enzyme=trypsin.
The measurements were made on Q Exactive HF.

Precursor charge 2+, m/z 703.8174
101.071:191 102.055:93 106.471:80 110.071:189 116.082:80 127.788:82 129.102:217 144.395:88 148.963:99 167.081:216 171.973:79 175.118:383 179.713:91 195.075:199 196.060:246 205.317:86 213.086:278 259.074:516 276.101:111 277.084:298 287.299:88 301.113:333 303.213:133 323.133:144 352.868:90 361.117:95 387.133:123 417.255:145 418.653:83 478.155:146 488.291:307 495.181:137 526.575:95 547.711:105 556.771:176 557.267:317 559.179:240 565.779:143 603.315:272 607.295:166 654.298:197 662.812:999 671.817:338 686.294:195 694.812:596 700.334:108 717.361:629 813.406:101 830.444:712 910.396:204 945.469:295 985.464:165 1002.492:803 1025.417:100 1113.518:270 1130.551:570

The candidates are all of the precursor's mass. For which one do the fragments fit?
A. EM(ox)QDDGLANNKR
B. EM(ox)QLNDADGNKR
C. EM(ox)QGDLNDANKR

Candidate C. Totals of matched b and y ions: 7 for A, 7 for B and 12 for C.

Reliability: 0.99
Fragment assignments:
1002.492	y9
830.444	y7
717.361	y6
694.812	prec-H2O^2
1130.551	y10
259.074	b2-H2O
175.118	y1
671.817	prec-CH4SO^2
301.113	int. QGD
557.267	y10-NH3^2
488.291	y4
277.084	b2
945.469	y8
213.086	b2-CH4SO
603.315	y5
1113.518	y10-NH3
559.179	b5-H2O
101.071	immonium Q
556.771	y10-H2O^2
985.464	y9-NH3
417.255	y3
565.779	y10^2
303.213	y2
387.133	b3-H2O
276.101	int. M(ox)Q
700.334	y6-NH3
102.055	a1